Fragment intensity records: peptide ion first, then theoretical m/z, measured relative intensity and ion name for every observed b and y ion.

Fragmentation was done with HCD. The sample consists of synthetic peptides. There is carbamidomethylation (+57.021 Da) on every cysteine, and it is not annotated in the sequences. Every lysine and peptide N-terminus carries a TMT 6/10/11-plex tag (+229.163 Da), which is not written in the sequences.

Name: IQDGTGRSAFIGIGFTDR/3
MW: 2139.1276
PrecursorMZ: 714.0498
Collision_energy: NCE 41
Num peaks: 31
175.119 100 y(1)
290.146 6 y(2)
343.254 27 b(1)
391.194 5 y(3)
471.313 16 b(2)
479.269 10 b(7)++
522.785 2 b(8)++
538.262 3 y(4)
558.304 5 b(9)++
586.340 42 b(3)
595.283 22 y(5)
631.838 15 b(10)++
643.361 9 b(4)
688.380 6 b(11)++
708.367 10 y(6)
716.891 28 b(12)++
744.409 11 b(5)
749.394 4 y(14)++
765.389 37 y(7)
773.433 7 b(13)++
777.905 39 y(15)++
801.430 7 b(6)
801.944 13 b(14)++
835.418 3 y(16)++
875.478 3 b(15)++
878.473 16 y(8)
899.448 5 y(17)++
983.515 7 b(17)++
1025.542 11 y(9)
1096.579 8 y(10)
1183.611 13 y(11)

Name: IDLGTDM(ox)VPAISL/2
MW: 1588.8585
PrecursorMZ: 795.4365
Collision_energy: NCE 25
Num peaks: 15
132.102 1 y(1)
219.134 12 y(2)
332.218 7 y(3)
343.254 2 b(1)
458.281 4 b(2)
500.308 56 y(5)
571.365 3 b(3)
599.376 1 y(6)
628.387 3 b(4)
729.434 3 b(5)
844.461 11 b(6)
991.497 28 b(7)
1090.565 100 b(8)
1258.655 14 b(10)
1371.739 3 b(11)

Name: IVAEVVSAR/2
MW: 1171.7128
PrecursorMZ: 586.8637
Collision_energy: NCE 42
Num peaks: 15
175.119 81 y(1)
246.156 13 y(2)
333.188 11 y(3)
343.254 60 b(1)
432.257 10 y(4)
442.323 32 b(2)
513.360 27 b(3)
531.325 34 y(5)
642.402 100 b(4)
660.367 8 y(6)
731.405 26 y(7)
741.471 49 b(5)
830.473 43 y(8)
840.539 11 b(6)
927.571 5 b(7)

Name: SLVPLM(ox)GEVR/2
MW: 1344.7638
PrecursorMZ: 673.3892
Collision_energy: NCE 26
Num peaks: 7
175.119 33 y(1)
274.187 67 y(2)
317.202 17 b(1)
430.286 33 b(2)
529.355 100 b(3)
817.424 50 y(7)
1072.591 33 b(8)

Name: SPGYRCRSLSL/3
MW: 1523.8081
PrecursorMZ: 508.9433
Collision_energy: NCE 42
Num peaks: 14
132.102 61 y(1)
219.134 55 y(2)
317.202 100 b(1)
395.724 30 b(5)++
414.255 3 b(2)
446.245 4 y(7)++
475.739 14 b(6)++
553.790 6 b(7)++
556.287 6 y(9)++
597.306 11 b(8)++
604.814 30 y(10)++
634.340 20 b(4)
735.382 20 y(6)
950.472 4 b(6)

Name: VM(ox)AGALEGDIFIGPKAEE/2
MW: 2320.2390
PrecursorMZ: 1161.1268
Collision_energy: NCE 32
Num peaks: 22
329.239 43 b(1)
476.274 18 b(2)
547.311 11 b(3)
675.370 14 b(5)
788.454 16 b(6)
802.451 37 y(5)
859.472 100 y(6)
917.496 17 b(7)
972.556 27 y(7)
987.560 14 b(15)++
1023.079 10 b(16)++
1087.600 22 b(17)++
1089.545 26 b(9)
1119.625 27 y(8)
1202.629 14 b(10)
1232.709 33 y(9)
1349.697 15 b(11)
1404.757 15 y(11)
1462.781 19 b(12)
1533.800 14 y(12)
1646.884 9 y(13)
1774.943 8 y(15)

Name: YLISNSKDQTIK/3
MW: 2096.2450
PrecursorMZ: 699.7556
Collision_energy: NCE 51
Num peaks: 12
376.276 41 y(1)
393.234 100 b(1)
489.360 10 y(2)
506.318 56 b(2)
590.407 7 y(3)
619.402 18 b(3)
690.400 2 b(8)++
706.434 7 b(4)
718.466 5 y(4)
820.477 3 b(5)
833.493 3 y(5)
907.509 3 b(6)

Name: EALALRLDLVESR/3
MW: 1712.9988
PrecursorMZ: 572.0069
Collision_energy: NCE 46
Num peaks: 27
175.119 48 y(1)
262.151 85 y(2)
359.213 28 b(1)
391.194 9 y(3)
430.250 53 b(2)
442.282 10 b(6)++
490.262 12 y(4)
494.283 1 y(8)++
498.824 2 b(7)++
543.334 63 b(3)
550.825 1 y(9)++
556.337 100 b(8)++
603.346 48 y(5)
612.879 14 b(9)++
614.371 69 b(4)
642.885 1 y(11)++
662.414 5 b(10)++
678.404 6 y(12)++
718.373 20 y(6)
726.935 5 b(11)++
727.455 18 b(5)
770.451 2 b(12)++
831.457 20 y(7)
883.556 5 b(6)
1111.667 5 b(8)
1224.751 3 b(9)
1355.801 1 y(12)